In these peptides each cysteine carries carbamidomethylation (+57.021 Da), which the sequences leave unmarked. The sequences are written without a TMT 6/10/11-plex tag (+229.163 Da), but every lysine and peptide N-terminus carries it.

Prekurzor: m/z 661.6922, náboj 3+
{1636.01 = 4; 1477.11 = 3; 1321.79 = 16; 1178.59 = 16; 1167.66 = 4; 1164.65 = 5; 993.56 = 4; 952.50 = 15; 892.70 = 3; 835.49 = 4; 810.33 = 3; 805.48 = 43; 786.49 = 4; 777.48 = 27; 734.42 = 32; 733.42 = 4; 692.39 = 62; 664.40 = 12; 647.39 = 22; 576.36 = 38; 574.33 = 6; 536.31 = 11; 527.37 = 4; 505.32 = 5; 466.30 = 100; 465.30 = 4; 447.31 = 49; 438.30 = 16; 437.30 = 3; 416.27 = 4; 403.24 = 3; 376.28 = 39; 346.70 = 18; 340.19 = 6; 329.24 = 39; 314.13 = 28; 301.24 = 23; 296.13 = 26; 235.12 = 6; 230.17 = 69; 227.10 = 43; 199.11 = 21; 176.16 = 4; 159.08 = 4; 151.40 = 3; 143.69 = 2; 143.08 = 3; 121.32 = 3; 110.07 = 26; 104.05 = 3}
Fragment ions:
| m/z | ion |
|---|---|
| 376.28 | y1 |
| 447.31 | y2 |
| 576.36 | y3 |
| 647.39 | y4 |
| 734.42 | y5 |
| 952.50 | y7 |
| 1178.59 | y9 |
| 329.24 | b1 |
| 466.30 | b2 |
| 692.39 | b4 |
| 346.70 | b4^2 |
| 805.48 | b5 |
| 403.24 | b5^2 |
| 301.24 | a1 |
| 438.30 | a2 |
| 664.40 | a4 |
| 777.48 | a5 |
| 159.08 | int. SA |
| 199.11 | int. PE-CO |
| 227.10 | int. PE |
| 235.12 | int. HP |
| 296.13 | int. PES-H2O |
| 314.13 | int. PES |
| 340.19 | int. PEI |
| 104.05 | immonium M |
| 110.07 | immonium H |
| 230.17 | tag ion |
Peptide candidates:
  VHPEIPESMSAEAK (confidence 99%)
PTMs: only the fixed ones | Precursor error: -0.0 ppm | Source protein: Mitogen-activated protein kinase kinase kinase 5 (MAP3K5, Q99683) | Protein positions: 899-912 | Protein's organism: Homo sapiens | Order not shown by the fragments: P3-E4, P6-E7, S8-M9

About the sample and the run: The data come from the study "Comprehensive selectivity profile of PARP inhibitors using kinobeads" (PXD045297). Species of origin: Homo sapiens. Lysate mix (HEK293, K-562, placenta, HepG2) incubated with kinobeads and inhibitor dose series (30 uM start, 5-fold dilution); TMT labelled, no offline fractionation, Orbitrap LC-MS/MS. Sample conditions: material: lysate mix of HEK293, K-562, HepG2 cells and placenta; method: kinobeads pull-down, TMT labelled. Digested with trypsin.